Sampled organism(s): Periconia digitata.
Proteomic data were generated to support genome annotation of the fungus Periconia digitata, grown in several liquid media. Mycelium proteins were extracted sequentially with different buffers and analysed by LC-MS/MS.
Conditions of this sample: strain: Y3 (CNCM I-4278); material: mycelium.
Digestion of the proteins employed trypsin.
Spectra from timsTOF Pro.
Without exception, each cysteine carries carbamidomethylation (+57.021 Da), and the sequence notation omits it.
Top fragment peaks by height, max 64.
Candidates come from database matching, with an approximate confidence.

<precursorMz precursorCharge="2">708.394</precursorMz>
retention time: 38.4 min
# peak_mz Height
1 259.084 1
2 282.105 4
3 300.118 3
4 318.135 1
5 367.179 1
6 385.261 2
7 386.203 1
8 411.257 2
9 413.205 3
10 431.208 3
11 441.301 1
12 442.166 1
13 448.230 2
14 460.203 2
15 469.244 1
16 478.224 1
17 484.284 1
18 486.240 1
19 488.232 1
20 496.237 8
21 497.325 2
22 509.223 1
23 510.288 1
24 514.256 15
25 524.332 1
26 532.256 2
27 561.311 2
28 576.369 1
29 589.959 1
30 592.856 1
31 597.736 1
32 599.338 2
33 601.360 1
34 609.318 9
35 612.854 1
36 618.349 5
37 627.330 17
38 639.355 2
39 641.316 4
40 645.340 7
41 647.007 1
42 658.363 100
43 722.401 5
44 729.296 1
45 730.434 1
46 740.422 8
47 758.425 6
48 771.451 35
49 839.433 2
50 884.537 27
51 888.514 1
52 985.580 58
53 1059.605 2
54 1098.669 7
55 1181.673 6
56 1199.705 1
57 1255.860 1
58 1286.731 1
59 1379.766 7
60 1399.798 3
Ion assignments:
448.23,y3
561.31,y4
658.36,y5
771.45,y6
884.54,y7
985.58,y8
1098.67,y9
1199.71,y10
1286.73,y11
431.21,b4
532.26,b5
645.34,b6
758.43,b7
484.28,y8-H2O^2
300.12,b3-H2O
413.21,b4-H2O
514.26,b5-H2O
627.33,b6-H2O
740.42,b7-H2O
441.30,internal-ITLI
Candidate: ESTITLIPLLCR
Assignment confidence: 99%
Theoretical neutral mass: 1414.7854 Da
Bonds covered: 9 of 11
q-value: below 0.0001
Protein: GB1/RHD3-type G domain-containing protein (SEY1, A0A9W4U740)
Location: 669-680
Organism: Periconia digitata